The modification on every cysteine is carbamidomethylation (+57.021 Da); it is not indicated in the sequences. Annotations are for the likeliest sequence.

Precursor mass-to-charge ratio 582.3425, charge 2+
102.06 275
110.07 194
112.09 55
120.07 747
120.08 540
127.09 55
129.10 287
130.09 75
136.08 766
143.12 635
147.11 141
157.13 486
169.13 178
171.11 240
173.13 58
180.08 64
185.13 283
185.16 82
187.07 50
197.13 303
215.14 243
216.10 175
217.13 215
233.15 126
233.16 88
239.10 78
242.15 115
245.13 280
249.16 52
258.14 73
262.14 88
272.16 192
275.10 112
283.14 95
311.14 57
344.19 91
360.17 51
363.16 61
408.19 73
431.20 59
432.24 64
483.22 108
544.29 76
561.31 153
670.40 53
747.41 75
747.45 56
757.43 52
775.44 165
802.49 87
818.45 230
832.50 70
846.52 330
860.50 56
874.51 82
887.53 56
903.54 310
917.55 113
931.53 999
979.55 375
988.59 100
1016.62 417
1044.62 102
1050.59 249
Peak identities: 931.53 [b9], 136.08 [immonium Y], 120.07 [y1], 143.12 [int. GL-CO], 157.13 [a2], 1016.62 [a10], 979.55 [y9], 846.52 [a8], 903.54 [a9], 185.13 [b2], 102.06 [y1-H2O], 1050.59 [y10], 215.14 [y2-H2O], 171.11 [int. GL], 272.16 [y3-H2O], 775.44 [b7], 561.31 [b5], 233.15 [y2], 242.15 [b3], 1044.62 [b10], 874.51 [b8], 544.29 [b5-NH3], 258.14 [int. TVG], 747.45 [a7], 112.09 [immonium R-NH3], 757.43 [b7-H2O]
Proposed sequence: IAGYRLTVGLT
ID confidence: 99%
Mods: none | Elemental formula: C53H90N14O15 | Calculated mass: 1162.6710 Da | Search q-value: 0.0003 | Protein match: Fibronectin (FN1, Q28377) | Residues: 1024-1034 | Protein's organism: Equus caballus | Order not shown by the fragments: Y4-R5, L6-T7

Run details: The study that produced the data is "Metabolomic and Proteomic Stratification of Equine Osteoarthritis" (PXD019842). The sample derives from Equus caballus. Sample details: material: synovial fluid; extract: ProteoMiner depleted. Protease for the digest: trypsin. Acquisition instrument: Q Exactive.